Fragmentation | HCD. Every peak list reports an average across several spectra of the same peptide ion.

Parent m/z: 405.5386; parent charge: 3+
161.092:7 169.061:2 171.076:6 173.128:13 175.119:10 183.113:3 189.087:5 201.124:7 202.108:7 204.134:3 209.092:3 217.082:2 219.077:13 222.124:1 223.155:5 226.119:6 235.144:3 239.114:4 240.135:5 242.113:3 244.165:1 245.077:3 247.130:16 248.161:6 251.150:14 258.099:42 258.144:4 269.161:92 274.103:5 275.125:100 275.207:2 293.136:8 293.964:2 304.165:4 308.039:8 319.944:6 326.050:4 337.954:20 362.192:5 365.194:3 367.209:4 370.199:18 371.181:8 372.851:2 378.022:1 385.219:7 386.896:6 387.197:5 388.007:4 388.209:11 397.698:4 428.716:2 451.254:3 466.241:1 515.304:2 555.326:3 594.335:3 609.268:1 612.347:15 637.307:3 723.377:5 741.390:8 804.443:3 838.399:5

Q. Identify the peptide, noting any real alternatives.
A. VTSADEGGLHTK, 0.99

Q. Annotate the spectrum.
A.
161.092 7 ?
169.061 2 ?
171.076 6 ?
173.128 13 a2
175.119 10 ?
183.113 3 b2-H2O
189.087 5 ?
201.124 7 b2
202.108 7 ?
204.134 3 ?
209.092 3 ?
217.082 2 ?
219.077 13 ?
222.124 1 ?
223.155 5 ?
226.119 6 ?
235.144 3 ?
239.114 4 ?
240.135 5 ?
242.113 3 ?
244.165 1 ?
245.077 3 ?
247.130 16 ?
248.161 6 y2
251.150 14 ?
258.099 42 ?
258.144 4 ?
269.161 92 y5-H2O 2+
274.103 5 int(SAD)
275.125 100 ?
275.207 2 ?
293.136 8 ?
293.964 2 ?
304.165 4 ?
308.039 8 ?
319.944 6 ?
326.050 4 ?
337.954 20 ?
362.192 5 y7-H2O 2+
365.194 3 int(GGLH)
367.209 4 y3-H2O
370.199 18 ?
371.181 8 ?
372.851 2 ?
378.022 1 ?
385.219 7 y3
386.896 6 ?
387.197 5 ?
388.007 4 ?
388.209 11 ?
397.698 4 ?
428.716 2 y8 2+
451.254 3 ?
466.241 1 ?
515.304 2 ?
555.326 3 y5
594.335 3 y6-H2O
609.268 1 ?
612.347 15 y6
637.307 3 ?
723.377 5 y7-H2O
741.390 8 y7
804.443 3 ?
838.399 5 y8-H2O

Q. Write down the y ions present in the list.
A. y2, y3, y5, y6, y7 and y8.

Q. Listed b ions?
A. b2.

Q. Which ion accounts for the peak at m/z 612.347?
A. The peak at m/z 612.347 is the ion y6, which here means the last 6 residues (GGLHTK), charge 1+.